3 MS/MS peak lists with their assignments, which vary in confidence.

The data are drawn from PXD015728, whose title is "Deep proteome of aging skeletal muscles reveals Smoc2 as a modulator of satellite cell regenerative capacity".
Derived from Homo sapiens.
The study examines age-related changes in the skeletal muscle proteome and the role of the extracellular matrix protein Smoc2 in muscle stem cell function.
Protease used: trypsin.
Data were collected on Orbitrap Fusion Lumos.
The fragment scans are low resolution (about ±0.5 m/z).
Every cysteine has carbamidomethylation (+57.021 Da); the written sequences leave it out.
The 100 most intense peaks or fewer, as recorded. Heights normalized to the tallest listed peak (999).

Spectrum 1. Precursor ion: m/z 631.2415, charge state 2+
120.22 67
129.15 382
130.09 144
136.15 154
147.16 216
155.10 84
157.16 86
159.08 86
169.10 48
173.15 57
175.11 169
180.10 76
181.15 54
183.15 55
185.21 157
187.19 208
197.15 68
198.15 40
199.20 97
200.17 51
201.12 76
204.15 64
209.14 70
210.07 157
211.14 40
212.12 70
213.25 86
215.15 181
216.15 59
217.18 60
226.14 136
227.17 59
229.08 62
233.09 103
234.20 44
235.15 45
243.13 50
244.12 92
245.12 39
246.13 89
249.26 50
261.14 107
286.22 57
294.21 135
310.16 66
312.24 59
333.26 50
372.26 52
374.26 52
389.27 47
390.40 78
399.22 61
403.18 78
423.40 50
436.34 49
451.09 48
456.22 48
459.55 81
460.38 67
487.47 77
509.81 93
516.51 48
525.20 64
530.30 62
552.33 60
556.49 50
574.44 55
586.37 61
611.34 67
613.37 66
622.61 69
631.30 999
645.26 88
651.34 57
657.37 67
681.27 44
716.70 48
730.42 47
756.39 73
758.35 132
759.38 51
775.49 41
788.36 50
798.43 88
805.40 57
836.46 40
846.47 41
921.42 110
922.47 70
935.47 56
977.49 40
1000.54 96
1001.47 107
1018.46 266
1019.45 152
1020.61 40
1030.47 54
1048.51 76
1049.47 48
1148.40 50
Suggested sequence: M(ox)MM(ox)DFNGNNR (confidence 70%); else MM(ox)M(ox)DFNGNNR (confidence 10%); else M(ox)M(ox)MDFNGNNR (confidence 5%)
Neutral mass: 1260.468 Da
Matched peaks, assuming the first: 175.11 (y1 +R); 403.18 (y3 +NN); 574.44 (y5 +NG); 836.46 (y7 +DF); 157.16 (y1-H2O); 261.14 (b2-H2O)

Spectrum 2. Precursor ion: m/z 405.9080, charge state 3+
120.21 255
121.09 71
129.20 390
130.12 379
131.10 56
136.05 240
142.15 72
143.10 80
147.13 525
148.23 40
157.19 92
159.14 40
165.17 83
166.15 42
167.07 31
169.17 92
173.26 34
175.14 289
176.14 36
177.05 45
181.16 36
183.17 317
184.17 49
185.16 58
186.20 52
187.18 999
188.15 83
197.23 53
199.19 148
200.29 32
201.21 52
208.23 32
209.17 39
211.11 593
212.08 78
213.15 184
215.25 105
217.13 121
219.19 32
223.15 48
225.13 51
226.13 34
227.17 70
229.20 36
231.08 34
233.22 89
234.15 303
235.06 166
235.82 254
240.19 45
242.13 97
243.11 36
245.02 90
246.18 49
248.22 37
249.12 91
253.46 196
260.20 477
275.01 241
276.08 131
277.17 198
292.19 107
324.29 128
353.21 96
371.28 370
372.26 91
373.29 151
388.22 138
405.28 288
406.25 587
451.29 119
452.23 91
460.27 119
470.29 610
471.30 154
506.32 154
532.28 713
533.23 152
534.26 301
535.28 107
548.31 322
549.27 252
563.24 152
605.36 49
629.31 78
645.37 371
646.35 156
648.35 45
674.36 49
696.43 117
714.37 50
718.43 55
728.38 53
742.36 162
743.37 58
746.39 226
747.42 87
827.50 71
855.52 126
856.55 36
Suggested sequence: none found
Neutral mass: 1214.702 Da

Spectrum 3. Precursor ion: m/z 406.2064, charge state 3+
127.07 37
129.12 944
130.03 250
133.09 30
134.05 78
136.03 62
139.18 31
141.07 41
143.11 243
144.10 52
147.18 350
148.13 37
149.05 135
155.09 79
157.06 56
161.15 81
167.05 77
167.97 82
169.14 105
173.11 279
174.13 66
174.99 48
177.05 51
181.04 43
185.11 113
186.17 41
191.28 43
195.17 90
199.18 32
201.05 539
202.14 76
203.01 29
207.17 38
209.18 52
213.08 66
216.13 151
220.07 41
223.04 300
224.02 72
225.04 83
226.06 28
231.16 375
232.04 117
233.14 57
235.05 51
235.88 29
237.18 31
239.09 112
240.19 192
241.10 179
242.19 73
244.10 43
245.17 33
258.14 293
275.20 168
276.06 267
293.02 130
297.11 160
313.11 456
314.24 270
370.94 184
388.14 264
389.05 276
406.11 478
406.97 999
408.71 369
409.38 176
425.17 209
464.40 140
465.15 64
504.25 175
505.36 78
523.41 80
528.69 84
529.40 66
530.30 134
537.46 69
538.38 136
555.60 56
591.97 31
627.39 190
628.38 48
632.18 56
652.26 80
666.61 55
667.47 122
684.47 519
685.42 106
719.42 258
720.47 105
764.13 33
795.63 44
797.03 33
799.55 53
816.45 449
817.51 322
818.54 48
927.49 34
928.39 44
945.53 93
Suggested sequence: AAEEPSKVEEK (confidence 99%)
Cleavages seen: 7 of 10; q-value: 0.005; Neutral mass: 1215.597 Da; Stretches of unproven order: S6-K7, V8-E9
Matched peaks: 147.18 (y1 +K); 276.06 (y2 +E); 504.25 (y4 +VE); 719.42 (y6 +SK); 816.45 (y7 +P); 408.71 (y7^2); 945.53 (y8 +E); 143.11 (b2 +AA); 129.12 (y1-H2O); 258.14 (y2-H2O); 927.49 (y8-H2O); 464.40 (y8-H2O^2); 244.10 (a3); 505.36 (y4 13C); 720.47 (y6 13C)